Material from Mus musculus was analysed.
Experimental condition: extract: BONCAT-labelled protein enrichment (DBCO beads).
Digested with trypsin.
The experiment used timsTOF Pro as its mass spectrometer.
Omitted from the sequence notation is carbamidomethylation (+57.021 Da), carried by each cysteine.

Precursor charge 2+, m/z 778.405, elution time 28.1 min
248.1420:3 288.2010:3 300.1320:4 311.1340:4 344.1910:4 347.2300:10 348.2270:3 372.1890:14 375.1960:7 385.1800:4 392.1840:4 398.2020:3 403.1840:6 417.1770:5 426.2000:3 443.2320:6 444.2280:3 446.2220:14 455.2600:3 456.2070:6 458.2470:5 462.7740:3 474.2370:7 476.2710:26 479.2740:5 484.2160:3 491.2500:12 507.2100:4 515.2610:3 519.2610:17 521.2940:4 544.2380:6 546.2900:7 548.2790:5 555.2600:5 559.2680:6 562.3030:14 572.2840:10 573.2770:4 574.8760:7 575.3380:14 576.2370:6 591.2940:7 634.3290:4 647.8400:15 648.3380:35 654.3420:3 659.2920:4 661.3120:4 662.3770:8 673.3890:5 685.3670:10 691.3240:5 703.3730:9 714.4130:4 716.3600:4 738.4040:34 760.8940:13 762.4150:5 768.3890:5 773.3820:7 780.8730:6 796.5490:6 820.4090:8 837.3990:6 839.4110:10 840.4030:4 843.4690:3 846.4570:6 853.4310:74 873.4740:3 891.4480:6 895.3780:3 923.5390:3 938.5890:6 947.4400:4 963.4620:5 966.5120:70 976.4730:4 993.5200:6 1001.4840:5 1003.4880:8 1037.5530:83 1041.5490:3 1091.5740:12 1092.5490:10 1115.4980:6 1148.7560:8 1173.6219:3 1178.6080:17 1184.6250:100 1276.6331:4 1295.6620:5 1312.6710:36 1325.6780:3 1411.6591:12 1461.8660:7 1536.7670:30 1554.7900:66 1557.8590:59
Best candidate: GSVQFALDYVESLK
Match probability: 99%
Mods: none | Elemental formula: C71H110N16O23 | Monoisotopic mass: 1554.7930 Da | Explained intensity: 51% | Cleavages seen: 9 of 13 | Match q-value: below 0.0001 | Source protein: Synaptotagmin-like protein 2 (Sytl2, Q99N50) | Protein positions: 646-659 | Organism: Mus musculus | Precursor neutral mass: 1554.795 Da | Residues whose order the peaks leave open: G1-V3, S12-K14
Peak annotations: 1184.6250 -> y10 | 1037.5530 -> y9 | 853.4310 -> y7 | 966.5120 -> y8 | 1312.6710 -> y11 | 648.3380 -> y11-NH3++ | 738.4040 -> y6 | 476.2710 -> y4 | 519.2610 -> b5 | 647.8400 -> y11-H2O++ | 372.1890 -> b4 | 575.3380 -> y5 | 491.2500 -> internal-LDYV | 685.3670 -> b7-H2O | 347.2300 -> y3 | 572.2840 -> b6-H2O | 703.3730 -> b7 | 1295.6620 -> y11-NH3 | 963.4620 -> b9-H2O | 392.1840 -> internal-LDY | 344.1910 -> a4 | 573.2770 -> b6-NH3 | 507.2100 -> internal-DYVE